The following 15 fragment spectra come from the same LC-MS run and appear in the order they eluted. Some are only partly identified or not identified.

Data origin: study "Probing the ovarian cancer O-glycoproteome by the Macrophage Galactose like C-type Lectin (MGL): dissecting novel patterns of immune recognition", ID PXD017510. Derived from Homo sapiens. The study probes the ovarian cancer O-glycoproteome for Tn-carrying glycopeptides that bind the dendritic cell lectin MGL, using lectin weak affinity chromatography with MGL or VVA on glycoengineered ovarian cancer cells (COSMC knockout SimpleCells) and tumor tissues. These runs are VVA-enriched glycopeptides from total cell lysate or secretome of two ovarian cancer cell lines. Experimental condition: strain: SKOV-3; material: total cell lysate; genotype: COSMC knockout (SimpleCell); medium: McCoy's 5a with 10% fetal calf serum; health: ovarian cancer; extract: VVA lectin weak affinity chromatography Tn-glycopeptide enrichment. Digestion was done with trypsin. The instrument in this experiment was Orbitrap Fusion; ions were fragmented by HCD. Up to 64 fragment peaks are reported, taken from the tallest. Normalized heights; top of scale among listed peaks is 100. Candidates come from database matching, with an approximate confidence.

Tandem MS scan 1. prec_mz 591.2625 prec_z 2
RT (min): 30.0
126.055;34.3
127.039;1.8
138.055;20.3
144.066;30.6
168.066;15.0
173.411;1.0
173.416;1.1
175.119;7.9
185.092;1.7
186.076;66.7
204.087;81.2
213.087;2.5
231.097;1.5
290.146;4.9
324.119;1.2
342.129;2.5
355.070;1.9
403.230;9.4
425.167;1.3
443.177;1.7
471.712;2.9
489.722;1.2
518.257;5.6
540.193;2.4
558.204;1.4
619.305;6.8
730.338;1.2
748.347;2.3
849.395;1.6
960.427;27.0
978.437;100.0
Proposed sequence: ETETDIDR with O-linked sugar of composition HexNAc1 (+203.079 Da) (unlocalised), probability 0.90
Annotated peaks:
126.055;34.3 unknown
127.039;1.8 unknown
138.055;20.3 HexNAc fragment
144.066;30.6 HexNAc fragment
168.066;15.0 HexNAc-2H2O
173.411;1.0 unknown
173.416;1.1 unknown
175.119;7.9 y1
185.092;1.7 unknown
186.076;66.7 HexNAc-H2O
204.087;81.2 HexNAc
213.087;2.5 b2-H2O
231.097;1.5 b2
290.146;4.9 y2
324.119;1.2 unknown
342.129;2.5 b3-H2O
355.070;1.9 unknown
403.230;9.4 y3
425.167;1.3 unknown
443.177;1.7 b4-H2O
471.712;2.9 unknown
489.722;1.2 Y0^2
518.257;5.6 y4
540.193;2.4 unknown
558.204;1.4 b5-H2O
619.305;6.8 y5
730.338;1.2 y6-H2O
748.347;2.3 y6
849.395;1.6 y7
960.427;27.0 unknown
978.437;100.0 Y0

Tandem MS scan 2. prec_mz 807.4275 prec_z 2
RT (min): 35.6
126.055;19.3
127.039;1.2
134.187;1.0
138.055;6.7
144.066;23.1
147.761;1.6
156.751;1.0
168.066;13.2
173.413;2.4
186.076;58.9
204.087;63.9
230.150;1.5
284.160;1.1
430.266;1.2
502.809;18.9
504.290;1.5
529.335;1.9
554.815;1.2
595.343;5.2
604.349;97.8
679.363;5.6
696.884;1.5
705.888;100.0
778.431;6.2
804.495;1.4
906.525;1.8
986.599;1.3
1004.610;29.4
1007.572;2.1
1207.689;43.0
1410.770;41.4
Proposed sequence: no peptide assigned

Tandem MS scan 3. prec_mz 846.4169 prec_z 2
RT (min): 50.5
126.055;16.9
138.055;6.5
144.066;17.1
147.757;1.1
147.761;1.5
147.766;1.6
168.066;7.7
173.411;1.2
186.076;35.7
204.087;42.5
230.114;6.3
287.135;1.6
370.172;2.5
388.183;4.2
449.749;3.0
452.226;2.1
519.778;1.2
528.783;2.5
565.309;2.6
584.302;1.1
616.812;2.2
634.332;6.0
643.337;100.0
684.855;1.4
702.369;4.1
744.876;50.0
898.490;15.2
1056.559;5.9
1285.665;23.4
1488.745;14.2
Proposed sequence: TQGTPVHLNYR with O-linked sugar of composition HexNAc2 (+406.159 Da) (unlocalised), probability 0.90
Annotated peaks:
126.055;16.9 unknown
138.055;6.5 HexNAc fragment
144.066;17.1 HexNAc fragment
147.757;1.1 unknown
147.761;1.5 unknown
147.766;1.6 unknown
168.066;7.7 HexNAc-2H2O
173.411;1.2 unknown
186.076;35.7 HexNAc-H2O
204.087;42.5 HexNAc
230.114;6.3 b2
287.135;1.6 b3
370.172;2.5 b4-H2O
388.183;4.2 b4
449.749;3.0 y7^2
452.226;2.1 y3
519.778;1.2 y9-H2O^2
528.783;2.5 y9^2
565.309;2.6 y4
584.302;1.1 b6
616.812;2.2 unknown
634.332;6.0 unknown
643.337;100.0 Y0^2
684.855;1.4 unknown
702.369;4.1 y5
744.876;50.0 Y1^2
898.490;15.2 y7
1056.559;5.9 y9
1285.665;23.4 Y0
1488.745;14.2 Y1

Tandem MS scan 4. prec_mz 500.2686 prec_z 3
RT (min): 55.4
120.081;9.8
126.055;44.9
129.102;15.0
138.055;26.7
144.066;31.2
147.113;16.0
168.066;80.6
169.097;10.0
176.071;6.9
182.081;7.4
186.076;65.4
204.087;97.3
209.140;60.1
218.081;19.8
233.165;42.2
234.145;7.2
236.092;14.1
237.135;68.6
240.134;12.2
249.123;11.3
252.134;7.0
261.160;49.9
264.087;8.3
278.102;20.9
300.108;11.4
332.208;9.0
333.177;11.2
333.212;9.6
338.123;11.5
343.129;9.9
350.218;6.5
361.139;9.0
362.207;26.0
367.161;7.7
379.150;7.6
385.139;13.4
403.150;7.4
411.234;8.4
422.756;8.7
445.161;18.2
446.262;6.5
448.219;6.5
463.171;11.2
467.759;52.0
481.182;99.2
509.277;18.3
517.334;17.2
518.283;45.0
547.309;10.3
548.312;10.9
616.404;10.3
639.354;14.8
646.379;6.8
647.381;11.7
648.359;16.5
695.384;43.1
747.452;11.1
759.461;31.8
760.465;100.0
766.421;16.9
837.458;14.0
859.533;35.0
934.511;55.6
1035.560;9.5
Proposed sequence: IFTPAAPVHTNK with O-linked sugar of composition HexNAc1 (+203.079 Da); the site is not settled, probability 0.90
Annotated peaks:
120.081;9.8 imm. F
126.055;44.9 unknown
129.102;15.0 y1-H2O
138.055;26.7 HexNAc fragment
144.066;31.2 HexNAc fragment
147.113;16.0 y1
168.066;80.6 HexNAc-2H2O
169.097;10.0 internal PA
176.071;6.9 unknown
182.081;7.4 unknown
186.076;65.4 HexNAc-H2O
204.087;97.3 HexNAc
209.140;60.1 internal VH-CO
218.081;19.8 unknown
233.165;42.2 a2
234.145;7.2 unknown
236.092;14.1 unknown
237.135;68.6 internal VH
240.134;12.2 internal PAA
249.123;11.3 internal FT
252.134;7.0 unknown
261.160;49.9 b2
264.087;8.3 unknown
278.102;20.9 unknown
300.108;11.4 unknown
332.208;9.0 unknown
333.177;11.2 unknown
333.212;9.6 unknown
338.123;11.5 unknown
343.129;9.9 unknown
350.218;6.5 unknown
361.139;9.0 unknown
362.207;26.0 b3
367.161;7.7 unknown
379.150;7.6 unknown
385.139;13.4 unknown
403.150;7.4 unknown
411.234;8.4 unknown
422.756;8.7 unknown
445.161;18.2 unknown
446.262;6.5 unknown
448.219;6.5 unknown
463.171;11.2 unknown
467.759;52.0 b9^2
481.182;99.2 unknown
509.277;18.3 b10-H2O^2
517.334;17.2 unknown
518.283;45.0 b10^2
547.309;10.3 unknown
548.312;10.9 unknown
616.404;10.3 unknown
639.354;14.8 unknown
646.379;6.8 unknown
647.381;11.7 unknown
648.359;16.5 Y0^2
695.384;43.1 y6
747.452;11.1 unknown
759.461;31.8 unknown
760.465;100.0 unknown
766.421;16.9 y7
837.458;14.0 y8
859.533;35.0 unknown
934.511;55.6 b9
1035.560;9.5 b10

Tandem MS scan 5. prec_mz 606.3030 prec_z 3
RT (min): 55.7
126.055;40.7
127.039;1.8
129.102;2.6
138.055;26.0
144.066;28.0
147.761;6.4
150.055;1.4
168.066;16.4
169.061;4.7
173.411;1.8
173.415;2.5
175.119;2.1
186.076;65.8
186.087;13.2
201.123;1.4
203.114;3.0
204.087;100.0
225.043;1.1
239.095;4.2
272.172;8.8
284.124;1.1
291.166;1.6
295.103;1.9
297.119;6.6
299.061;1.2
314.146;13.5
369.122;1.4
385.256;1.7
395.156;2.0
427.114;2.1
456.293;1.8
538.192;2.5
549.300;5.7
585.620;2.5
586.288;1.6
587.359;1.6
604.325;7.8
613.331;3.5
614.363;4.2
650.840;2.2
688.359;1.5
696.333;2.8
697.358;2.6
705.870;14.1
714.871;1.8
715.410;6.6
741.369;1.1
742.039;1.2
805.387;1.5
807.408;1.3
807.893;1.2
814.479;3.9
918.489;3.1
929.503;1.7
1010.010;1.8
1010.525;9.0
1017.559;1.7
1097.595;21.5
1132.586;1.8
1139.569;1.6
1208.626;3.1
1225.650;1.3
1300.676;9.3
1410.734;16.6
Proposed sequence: GQQPADVTGTALPR, carrying O-linked sugar of composition HexNAc2 (+406.159 Da) at an undetermined site, probability 0.90
Annotated peaks:
126.055;40.7 unknown
127.039;1.8 unknown
129.102;2.6 unknown
138.055;26.0 HexNAc fragment
144.066;28.0 HexNAc fragment
147.761;6.4 unknown
150.055;1.4 unknown
168.066;16.4 HexNAc-2H2O
169.061;4.7 b2-NH3
173.411;1.8 unknown
173.415;2.5 unknown
175.119;2.1 y1
186.076;65.8 HexNAc-H2O
186.087;13.2 b2
201.123;1.4 internal VT
203.114;3.0 unknown
204.087;100.0 HexNAc
225.043;1.1 unknown
239.095;4.2 unknown
272.172;8.8 y2
284.124;1.1 internal PAD
291.166;1.6 unknown
295.103;1.9 unknown
297.119;6.6 b3-NH3
299.061;1.2 unknown
314.146;13.5 b3
369.122;1.4 unknown
385.256;1.7 y3
395.156;2.0 unknown
427.114;2.1 unknown
456.293;1.8 y4
538.192;2.5 unknown
549.300;5.7 y11^2
585.620;2.5 unknown
586.288;1.6 unknown
587.359;1.6 unknown
604.325;7.8 y12-H2O^2
613.331;3.5 y12^2
614.363;4.2 y6
650.840;2.2 unknown
688.359;1.5 unknown
696.333;2.8 b7
697.358;2.6 unknown
705.870;14.1 Y0^2
714.871;1.8 unknown
715.410;6.6 y7
741.369;1.1 unknown
742.039;1.2 unknown
805.387;1.5 unknown
807.408;1.3 Y1^2
807.893;1.2 unknown
814.479;3.9 y8
918.489;3.1 unknown
929.503;1.7 y9
1010.010;1.8 unknown
1010.525;9.0 unknown
1017.559;1.7 unknown
1097.595;21.5 y11
1132.586;1.8 unknown
1139.569;1.6 b12
1208.626;3.1 y12-NH3
1225.650;1.3 y12
1300.676;9.3 unknown
1410.734;16.6 Y0

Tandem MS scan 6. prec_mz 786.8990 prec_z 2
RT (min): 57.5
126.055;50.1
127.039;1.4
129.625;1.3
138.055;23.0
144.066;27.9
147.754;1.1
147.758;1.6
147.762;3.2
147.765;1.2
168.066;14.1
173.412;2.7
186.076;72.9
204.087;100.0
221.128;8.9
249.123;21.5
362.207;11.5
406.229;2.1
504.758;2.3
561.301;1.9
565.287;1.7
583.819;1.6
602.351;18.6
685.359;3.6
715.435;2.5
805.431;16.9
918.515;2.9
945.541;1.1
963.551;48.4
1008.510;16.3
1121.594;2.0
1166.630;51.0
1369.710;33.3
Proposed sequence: not identified

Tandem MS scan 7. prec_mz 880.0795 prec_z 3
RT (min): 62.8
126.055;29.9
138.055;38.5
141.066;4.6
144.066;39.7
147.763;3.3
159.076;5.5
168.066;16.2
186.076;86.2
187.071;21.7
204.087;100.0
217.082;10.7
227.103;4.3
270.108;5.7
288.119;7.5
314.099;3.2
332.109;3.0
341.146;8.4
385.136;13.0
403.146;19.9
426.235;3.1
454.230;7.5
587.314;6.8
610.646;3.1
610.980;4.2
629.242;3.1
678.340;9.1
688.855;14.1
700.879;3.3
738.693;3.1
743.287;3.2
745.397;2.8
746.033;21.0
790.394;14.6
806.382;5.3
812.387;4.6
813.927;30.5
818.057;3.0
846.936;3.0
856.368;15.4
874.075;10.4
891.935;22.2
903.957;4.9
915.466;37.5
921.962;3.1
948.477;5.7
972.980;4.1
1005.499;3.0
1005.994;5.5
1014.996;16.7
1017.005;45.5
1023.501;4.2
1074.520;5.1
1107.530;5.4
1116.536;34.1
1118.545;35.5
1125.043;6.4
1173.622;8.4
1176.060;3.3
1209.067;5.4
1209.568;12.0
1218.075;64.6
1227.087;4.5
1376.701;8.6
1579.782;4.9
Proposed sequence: no confident match

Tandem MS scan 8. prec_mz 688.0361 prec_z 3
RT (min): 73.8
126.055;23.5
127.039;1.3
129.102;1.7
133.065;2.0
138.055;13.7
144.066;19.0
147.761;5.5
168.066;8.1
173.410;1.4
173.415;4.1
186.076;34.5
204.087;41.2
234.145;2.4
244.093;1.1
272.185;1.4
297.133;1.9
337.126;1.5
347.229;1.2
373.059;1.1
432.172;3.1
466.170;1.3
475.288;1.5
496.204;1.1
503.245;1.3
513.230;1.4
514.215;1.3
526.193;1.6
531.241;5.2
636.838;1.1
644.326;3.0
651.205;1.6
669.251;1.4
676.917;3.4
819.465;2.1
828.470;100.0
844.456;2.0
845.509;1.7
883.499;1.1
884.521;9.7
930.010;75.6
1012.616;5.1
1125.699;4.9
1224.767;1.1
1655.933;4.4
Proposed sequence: STDQVIKPVNVGALSK with O-linked sugar of composition HexNAc2 (+406.159 Da); the site is not settled, probability 0.90
Annotated peaks:
126.055;23.5 unknown
127.039;1.3 unknown
129.102;1.7 y1-H2O
133.065;2.0 unknown
138.055;13.7 HexNAc fragment
144.066;19.0 HexNAc fragment
147.761;5.5 unknown
168.066;8.1 HexNAc-2H2O
173.410;1.4 unknown
173.415;4.1 unknown
186.076;34.5 HexNAc-H2O
204.087;41.2 HexNAc
234.145;2.4 y2
244.093;1.1 internal DQ
272.185;1.4 unknown
297.133;1.9 unknown
337.126;1.5 unknown
347.229;1.2 y3
373.059;1.1 unknown
432.172;3.1 b4
466.170;1.3 unknown
475.288;1.5 y5
496.204;1.1 unknown
503.245;1.3 a5
513.230;1.4 b5-H2O
514.215;1.3 b5-NH3
526.193;1.6 unknown
531.241;5.2 b5
636.838;1.1 unknown
644.326;3.0 b6
651.205;1.6 unknown
669.251;1.4 unknown
676.917;3.4 y13^2
819.465;2.1 unknown
828.470;100.0 Y0^2
844.456;2.0 unknown
845.509;1.7 unknown
883.499;1.1 unknown
884.521;9.7 y9
930.010;75.6 Y1^2
1012.616;5.1 y10
1125.699;4.9 y11
1224.767;1.1 y12
1655.933;4.4 Y0

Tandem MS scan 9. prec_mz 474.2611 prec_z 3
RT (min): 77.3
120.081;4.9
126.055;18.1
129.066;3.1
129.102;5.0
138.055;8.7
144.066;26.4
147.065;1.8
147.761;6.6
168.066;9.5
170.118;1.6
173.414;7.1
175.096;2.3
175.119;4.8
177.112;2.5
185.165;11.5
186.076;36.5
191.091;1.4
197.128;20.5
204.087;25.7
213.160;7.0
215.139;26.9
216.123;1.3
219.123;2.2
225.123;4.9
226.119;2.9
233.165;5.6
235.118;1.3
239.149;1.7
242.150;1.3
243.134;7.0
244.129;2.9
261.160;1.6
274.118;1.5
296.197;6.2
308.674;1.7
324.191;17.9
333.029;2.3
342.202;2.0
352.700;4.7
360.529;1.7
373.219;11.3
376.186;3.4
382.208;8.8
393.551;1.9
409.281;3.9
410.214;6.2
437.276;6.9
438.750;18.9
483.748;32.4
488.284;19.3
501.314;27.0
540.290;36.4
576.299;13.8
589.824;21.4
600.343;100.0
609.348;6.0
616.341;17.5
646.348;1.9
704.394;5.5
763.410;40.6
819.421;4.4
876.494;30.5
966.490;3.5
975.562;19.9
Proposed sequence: EIVLFDKPT(O-HexNAc1)R, probability 0.90
PTMs: O-linked sugar of composition HexNAc1 on T9
Theoretical neutral mass: 1419.7609 Da
Explained intensity: 56%
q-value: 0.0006
Residues the ladder does not order: E1-I2, P8-T9
Annotated peaks:
120.081;4.9 imm. F
126.055;18.1 unknown
129.066;3.1 unknown
129.102;5.0 unknown
138.055;8.7 HexNAc fragment
144.066;26.4 HexNAc fragment
147.065;1.8 unknown
147.761;6.6 unknown
168.066;9.5 HexNAc-2H2O
170.118;1.6 unknown
173.414;7.1 unknown
175.096;2.3 unknown
175.119;4.8 y1
177.112;2.5 unknown
185.165;11.5 internal IV-CO
186.076;36.5 HexNAc-H2O
191.091;1.4 unknown
197.128;20.5 unknown
204.087;25.7 HexNAc
213.160;7.0 internal IV
215.139;26.9 a2
216.123;1.3 unknown
219.123;2.2 unknown
225.123;4.9 b2-H2O
226.119;2.9 unknown
233.165;5.6 internal LF-CO
235.118;1.3 unknown
239.149;1.7 unknown
242.150;1.3 unknown
243.134;7.0 b2
244.129;2.9 internal DK
261.160;1.6 internal LF
274.118;1.5 unknown
296.197;6.2 unknown
308.674;1.7 y5^2
324.191;17.9 b3-H2O
333.029;2.3 unknown
342.202;2.0 b3
352.700;4.7 unknown
360.529;1.7 unknown
373.219;11.3 y3
376.186;3.4 internal LFD
382.208;8.8 y6^2
393.551;1.9 unknown
409.281;3.9 unknown
410.214;6.2 unknown
437.276;6.9 b4-H2O
438.750;18.9 y7^2
483.748;32.4 unknown
488.284;19.3 y8^2
501.314;27.0 y4
540.290;36.4 unknown
576.299;13.8 unknown
589.824;21.4 unknown
600.343;100.0 unknown
609.348;6.0 Y0^2
616.341;17.5 y5
646.348;1.9 unknown
704.394;5.5 unknown
763.410;40.6 y6
819.421;4.4 unknown
876.494;30.5 y7
966.490;3.5 unknown
975.562;19.9 y8

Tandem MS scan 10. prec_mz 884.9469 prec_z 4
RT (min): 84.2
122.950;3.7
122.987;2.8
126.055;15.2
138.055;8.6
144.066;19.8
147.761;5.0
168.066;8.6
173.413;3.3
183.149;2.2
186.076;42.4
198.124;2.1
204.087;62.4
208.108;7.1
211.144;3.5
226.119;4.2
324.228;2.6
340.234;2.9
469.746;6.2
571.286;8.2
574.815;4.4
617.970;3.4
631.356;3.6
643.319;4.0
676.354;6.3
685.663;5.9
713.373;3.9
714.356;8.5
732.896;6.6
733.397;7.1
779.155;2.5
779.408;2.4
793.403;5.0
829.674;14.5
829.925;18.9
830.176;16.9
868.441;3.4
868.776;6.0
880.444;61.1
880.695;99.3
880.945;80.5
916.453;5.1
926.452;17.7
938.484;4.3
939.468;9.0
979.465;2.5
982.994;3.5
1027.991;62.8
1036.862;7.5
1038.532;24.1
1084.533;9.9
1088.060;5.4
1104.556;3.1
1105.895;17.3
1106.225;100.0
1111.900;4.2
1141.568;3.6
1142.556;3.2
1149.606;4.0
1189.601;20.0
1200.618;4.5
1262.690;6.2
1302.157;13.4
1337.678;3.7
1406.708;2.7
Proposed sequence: no peptide assigned

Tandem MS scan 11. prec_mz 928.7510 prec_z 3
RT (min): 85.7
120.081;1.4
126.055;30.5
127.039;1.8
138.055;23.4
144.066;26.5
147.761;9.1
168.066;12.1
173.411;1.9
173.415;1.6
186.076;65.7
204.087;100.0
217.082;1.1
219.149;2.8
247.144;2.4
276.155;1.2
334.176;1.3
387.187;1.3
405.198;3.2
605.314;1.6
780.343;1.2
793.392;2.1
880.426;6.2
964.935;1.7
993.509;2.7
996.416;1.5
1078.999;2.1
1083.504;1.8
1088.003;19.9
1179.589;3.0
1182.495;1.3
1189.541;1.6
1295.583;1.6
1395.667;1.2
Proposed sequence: FVSETDTSEWISSTTVEEK with O-linked sugar of composition HexNAc3 (+609.238 Da); the site is not settled, probability 0.90
Annotated peaks:
120.081;1.4 imm. F
126.055;30.5 unknown
127.039;1.8 unknown
138.055;23.4 HexNAc fragment
144.066;26.5 HexNAc fragment
147.761;9.1 unknown
168.066;12.1 HexNAc-2H2O
173.411;1.9 unknown
173.415;1.6 unknown
186.076;65.7 HexNAc-H2O
204.087;100.0 HexNAc
217.082;1.1 internal SE
219.149;2.8 a2
247.144;2.4 b2
276.155;1.2 y2
334.176;1.3 b3
387.187;1.3 y3-H2O
405.198;3.2 y3
605.314;1.6 y5
780.343;1.2 b7
793.392;2.1 y7
880.426;6.2 y8
964.935;1.7 y17^2
993.509;2.7 y9
996.416;1.5 b9
1078.999;2.1 unknown
1083.504;1.8 unknown
1088.003;19.9 Y0^2
1179.589;3.0 y10
1182.495;1.3 b10
1189.541;1.6 Y1^2
1295.583;1.6 b11
1395.667;1.2 y12

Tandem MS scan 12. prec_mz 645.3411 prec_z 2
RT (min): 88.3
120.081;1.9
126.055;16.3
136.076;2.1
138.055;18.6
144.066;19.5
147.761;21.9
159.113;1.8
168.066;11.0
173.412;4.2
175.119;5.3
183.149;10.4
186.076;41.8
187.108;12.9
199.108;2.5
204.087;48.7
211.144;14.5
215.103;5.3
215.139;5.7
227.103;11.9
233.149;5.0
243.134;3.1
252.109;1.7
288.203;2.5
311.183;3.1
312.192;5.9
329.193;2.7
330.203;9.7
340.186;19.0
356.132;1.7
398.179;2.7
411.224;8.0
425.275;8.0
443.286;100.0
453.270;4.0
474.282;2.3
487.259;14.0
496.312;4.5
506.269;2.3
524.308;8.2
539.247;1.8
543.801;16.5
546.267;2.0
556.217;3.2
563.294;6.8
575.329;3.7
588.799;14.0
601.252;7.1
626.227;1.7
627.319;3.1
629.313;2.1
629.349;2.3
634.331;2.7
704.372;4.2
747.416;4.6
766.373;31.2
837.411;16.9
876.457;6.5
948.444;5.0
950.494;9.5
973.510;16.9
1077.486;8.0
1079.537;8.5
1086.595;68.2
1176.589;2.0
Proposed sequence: LPELAPS(O-HexNAc1)GFR, probability 0.90
PTMs: O-linked sugar of composition HexNAc1 on S7
Theoretical neutral mass: 1288.6663 Da
Explained intensity: 55%
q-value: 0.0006
Organism: Homo sapiens
Residues the ladder does not order: P6-F9
Annotated peaks:
120.081;1.9 imm. F
126.055;16.3 unknown
136.076;2.1 unknown
138.055;18.6 HexNAc fragment
144.066;19.5 HexNAc fragment
147.761;21.9 unknown
159.113;1.8 unknown
168.066;11.0 HexNAc-2H2O
173.412;4.2 unknown
175.119;5.3 y1
183.149;10.4 a2
186.076;41.8 HexNAc-H2O
187.108;12.9 unknown
199.108;2.5 internal PE-CO
204.087;48.7 HexNAc
211.144;14.5 b2
215.103;5.3 unknown
215.139;5.7 internal EL-CO
227.103;11.9 internal PE
233.149;5.0 unknown
243.134;3.1 internal EL
252.109;1.7 unknown
288.203;2.5 unknown
311.183;3.1 unknown
312.192;5.9 a3
329.193;2.7 unknown
330.203;9.7 unknown
340.186;19.0 b3
356.132;1.7 unknown
398.179;2.7 unknown
411.224;8.0 internal PELA
425.275;8.0 a4
443.286;100.0 unknown
453.270;4.0 b4
474.282;2.3 unknown
487.259;14.0 y9^2
496.312;4.5 a5
506.269;2.3 unknown
524.308;8.2 b5
539.247;1.8 unknown
543.801;16.5 Y0^2
546.267;2.0 y5-NH3
556.217;3.2 unknown
563.294;6.8 y5
575.329;3.7 unknown
588.799;14.0 unknown
601.252;7.1 unknown
626.227;1.7 unknown
627.319;3.1 unknown
629.313;2.1 unknown
629.349;2.3 unknown
634.331;2.7 y6
704.372;4.2 unknown
747.416;4.6 y7
766.373;31.2 unknown
837.411;16.9 unknown
876.457;6.5 y8
948.444;5.0 unknown
950.494;9.5 unknown
973.510;16.9 y9
1077.486;8.0 unknown
1079.537;8.5 unknown
1086.595;68.2 Y0
1176.589;2.0 unknown

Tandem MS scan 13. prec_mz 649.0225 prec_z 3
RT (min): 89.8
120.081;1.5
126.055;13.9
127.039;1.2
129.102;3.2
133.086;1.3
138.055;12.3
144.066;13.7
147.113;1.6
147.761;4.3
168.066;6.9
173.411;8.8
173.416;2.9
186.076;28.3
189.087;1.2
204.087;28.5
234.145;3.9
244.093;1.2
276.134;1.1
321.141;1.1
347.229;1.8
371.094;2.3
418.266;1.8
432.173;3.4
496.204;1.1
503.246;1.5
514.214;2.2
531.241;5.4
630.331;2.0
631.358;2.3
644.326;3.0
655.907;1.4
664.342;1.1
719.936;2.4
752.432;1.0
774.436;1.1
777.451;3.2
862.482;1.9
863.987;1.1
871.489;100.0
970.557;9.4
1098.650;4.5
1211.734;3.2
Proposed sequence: STDQVIKPVNLEALSK plus O-linked sugar of composition HexNAc1 (+203.079 Da), site not determined, probability 0.90
Annotated peaks:
120.081;1.5 unknown
126.055;13.9 unknown
127.039;1.2 unknown
129.102;3.2 y1-H2O
133.086;1.3 unknown
138.055;12.3 HexNAc fragment
144.066;13.7 HexNAc fragment
147.113;1.6 y1
147.761;4.3 unknown
168.066;6.9 HexNAc-2H2O
173.411;8.8 unknown
173.416;2.9 unknown
186.076;28.3 HexNAc-H2O
189.087;1.2 b2
204.087;28.5 HexNAc
234.145;3.9 y2
244.093;1.2 internal DQ
276.134;1.1 unknown
321.141;1.1 unknown
347.229;1.8 y3
371.094;2.3 unknown
418.266;1.8 y4
432.173;3.4 b4
496.204;1.1 unknown
503.246;1.5 a5
514.214;2.2 b5-NH3
531.241;5.4 b5
630.331;2.0 unknown
631.358;2.3 unknown
644.326;3.0 b6
655.907;1.4 y12^2
664.342;1.1 unknown
719.936;2.4 y13^2
752.432;1.0 unknown
774.436;1.1 y7
777.451;3.2 y14^2
862.482;1.9 unknown
863.987;1.1 unknown
871.489;100.0 Y0^2
970.557;9.4 y9
1098.650;4.5 y10
1211.734;3.2 y11

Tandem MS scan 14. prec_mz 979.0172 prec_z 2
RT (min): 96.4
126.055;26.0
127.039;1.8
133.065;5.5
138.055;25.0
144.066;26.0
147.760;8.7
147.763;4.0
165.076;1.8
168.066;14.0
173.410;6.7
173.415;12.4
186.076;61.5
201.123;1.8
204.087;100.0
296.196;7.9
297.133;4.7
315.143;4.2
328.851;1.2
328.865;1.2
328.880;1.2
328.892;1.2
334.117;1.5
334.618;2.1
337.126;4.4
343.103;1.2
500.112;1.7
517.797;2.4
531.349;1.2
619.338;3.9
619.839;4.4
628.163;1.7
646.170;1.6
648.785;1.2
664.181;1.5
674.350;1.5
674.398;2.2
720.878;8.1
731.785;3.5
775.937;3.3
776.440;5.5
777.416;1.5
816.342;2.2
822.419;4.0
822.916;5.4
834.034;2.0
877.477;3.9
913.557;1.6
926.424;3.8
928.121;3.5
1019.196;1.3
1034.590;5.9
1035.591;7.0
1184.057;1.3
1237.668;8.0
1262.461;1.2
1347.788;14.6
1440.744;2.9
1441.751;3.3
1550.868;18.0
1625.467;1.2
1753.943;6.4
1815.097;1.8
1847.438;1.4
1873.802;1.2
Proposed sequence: unassigned

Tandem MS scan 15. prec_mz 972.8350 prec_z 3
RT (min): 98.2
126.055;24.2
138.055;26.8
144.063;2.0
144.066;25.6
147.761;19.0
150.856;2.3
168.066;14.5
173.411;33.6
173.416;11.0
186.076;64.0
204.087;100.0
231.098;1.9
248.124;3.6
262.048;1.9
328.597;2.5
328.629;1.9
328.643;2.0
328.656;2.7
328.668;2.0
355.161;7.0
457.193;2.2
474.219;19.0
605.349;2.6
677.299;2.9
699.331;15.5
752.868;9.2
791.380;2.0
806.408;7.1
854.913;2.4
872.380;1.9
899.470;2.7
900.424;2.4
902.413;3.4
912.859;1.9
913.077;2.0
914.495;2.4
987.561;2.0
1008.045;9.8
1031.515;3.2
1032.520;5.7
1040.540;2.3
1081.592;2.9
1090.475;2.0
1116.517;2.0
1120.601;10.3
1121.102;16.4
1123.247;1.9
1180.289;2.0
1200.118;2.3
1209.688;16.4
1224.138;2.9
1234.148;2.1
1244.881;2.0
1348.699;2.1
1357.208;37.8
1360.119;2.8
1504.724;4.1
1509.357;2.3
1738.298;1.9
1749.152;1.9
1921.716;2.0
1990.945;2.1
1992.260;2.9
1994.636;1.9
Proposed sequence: unidentified